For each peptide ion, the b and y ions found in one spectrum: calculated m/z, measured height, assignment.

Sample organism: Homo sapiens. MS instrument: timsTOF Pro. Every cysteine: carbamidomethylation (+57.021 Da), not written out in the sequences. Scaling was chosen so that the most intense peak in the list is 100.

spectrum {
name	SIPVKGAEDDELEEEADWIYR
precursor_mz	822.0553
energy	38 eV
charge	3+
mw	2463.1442
m/e  int %  label
338.18  74.80  y2
637.35  67.82  y4
752.37  66.94  y5
756.86  62.60  b14(2+)
823.41  100.00  y6
897.47  47.83  b9
952.45  46.09  y7
1012.49  63.48  b10
1081.49  31.30  y8
1210.54  29.57  y9
}

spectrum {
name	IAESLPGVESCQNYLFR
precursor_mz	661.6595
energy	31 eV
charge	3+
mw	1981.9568
m/e  int %  label
314.17  21.03  b3
322.19  26.56  y2
401.20  48.34  b4
420.72  37.65  y6(2+)
435.27  59.77  y3
500.74  39.11  y7(2+)
514.29  25.46  b5
598.33  45.02  y4
608.77  29.15  y9(2+)
611.34  40.21  b6
668.36  39.48  b7
712.38  37.65  y5
735.35  100.00  y12(2+)
767.43  23.62  b8
835.40  38.38  y14(2+)
840.44  23.62  y6
896.47  22.14  b9
935.44  36.89  y16(2+)
1000.47  23.24  y7
1087.50  26.56  y8
1143.54  15.12  b11
1216.54  26.56  y9
1271.59  3.32  b12
1469.68  23.99  y12
}

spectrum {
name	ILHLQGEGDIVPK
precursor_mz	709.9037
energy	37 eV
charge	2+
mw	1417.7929
m/e  int %  label
343.23  74.71  y3
364.23  65.53  b3
477.32  83.89  b4
662.40  40.23  b6
814.43  48.27  y8
963.49  63.23  b9
1055.57  65.53  y10
1076.57  100.00  b10
1175.64  50.59  b11
}

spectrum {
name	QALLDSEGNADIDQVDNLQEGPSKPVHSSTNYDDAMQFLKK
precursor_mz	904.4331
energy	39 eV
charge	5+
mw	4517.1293
m/e  int %  label
313.19  100.00  b3
388.29  60.40  y3
757.37  55.47  b7
794.46  74.27  y6
928.44  86.13  b9
1114.50  43.55  b11
1175.58  98.00  y21(2+)
1258.61  41.58  y10
}

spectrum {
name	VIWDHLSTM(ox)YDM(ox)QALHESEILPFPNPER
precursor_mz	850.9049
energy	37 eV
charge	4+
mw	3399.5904
m/e  int %  label
306.66  45.24  y5(2+)
380.19  17.20  y6(2+)
428.72  30.32  y7(2+)
485.26  42.53  y8(2+)
515.26  43.90  y4
612.31  100.00  y5
759.38  28.05  y6
764.41  28.52  b6
856.43  62.89  y7
969.52  19.46  y8
1095.49  30.76  b18(2+)
1160.01  10.41  b19(2+)
1216.55  4.07  b20(2+)
1273.09  15.83  b21(2+)
}